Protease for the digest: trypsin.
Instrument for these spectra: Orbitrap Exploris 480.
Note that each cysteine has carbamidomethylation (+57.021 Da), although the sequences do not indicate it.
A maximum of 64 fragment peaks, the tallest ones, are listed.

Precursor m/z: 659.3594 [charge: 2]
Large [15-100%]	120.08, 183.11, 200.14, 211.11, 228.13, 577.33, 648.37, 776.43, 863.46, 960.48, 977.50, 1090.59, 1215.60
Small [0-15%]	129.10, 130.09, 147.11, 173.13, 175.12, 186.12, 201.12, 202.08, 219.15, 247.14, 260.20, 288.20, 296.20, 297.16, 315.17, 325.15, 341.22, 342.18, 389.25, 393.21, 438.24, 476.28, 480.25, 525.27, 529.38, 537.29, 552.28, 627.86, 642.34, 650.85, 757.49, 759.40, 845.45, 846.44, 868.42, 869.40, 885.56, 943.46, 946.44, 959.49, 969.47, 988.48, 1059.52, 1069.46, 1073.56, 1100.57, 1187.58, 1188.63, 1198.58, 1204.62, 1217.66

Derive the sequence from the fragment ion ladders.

Converting the precursor at m/z 659.3594 (2+) to neutral mass gives 1316.704 Da.

y ladder from the C-terminus, baseline water + proton = 19.018:
y1 175.12: +156.10 = R
y2 288.20: +113.08 = L/I
y3 389.25: +101.05 = T
y4 476.28: +87.03 = S
y5 577.33: +101.05 = T
y6 648.37: +71.04 = A
y7 776.43: +128.06 = Q
y8 863.46: +87.03 = S
y9 977.50: +114.04 = N
y10 1090.59: +113.09 = L/I
y11 1204.62: +114.03 = N
From the last y ion to the whole peptide (MH+): 113.09 = L/I

Reading the b ions from the N-terminus, with a proton (1.007) as the start:
b2 228.13: +227.12 = a mass that would fit A + R, or L/I + N, or Q + V
b3 341.22: +113.09 = L/I

It matches INLNSQATSTLR, which is 1316.705 Da by calculation. The ladders do not distinguish L from I.

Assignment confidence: 0.99
Assigned peaks: 175.12 -> y1, 200.14 -> a2, 202.08 -> NS internal, 211.11 -> b2-NH3, 228.13 -> b2, 288.20 -> y2, 297.16 -> LNS-H2O internal, 315.17 -> LNS internal, 341.22 -> b3, 342.18 -> NLN internal, 389.25 -> y3, 438.24 -> b4-NH3, 476.28 -> y4, 480.25 -> y9-H2O(2+), 525.27 -> b5-NH3, 537.29 -> y10-NH3(2+), 577.33 -> y5, 648.37 -> y6, 650.85 -> parent-NH3(2+), 759.40 -> y7-NH3, 776.43 -> y7, 845.45 -> y8-H2O, 846.44 -> y8-NH3, 863.46 -> y8, 959.49 -> y9-H2O, 960.48 -> y9-NH3, 977.50 -> y9, 1073.56 -> y10-NH3, 1090.59 -> y10, 1204.62 -> y11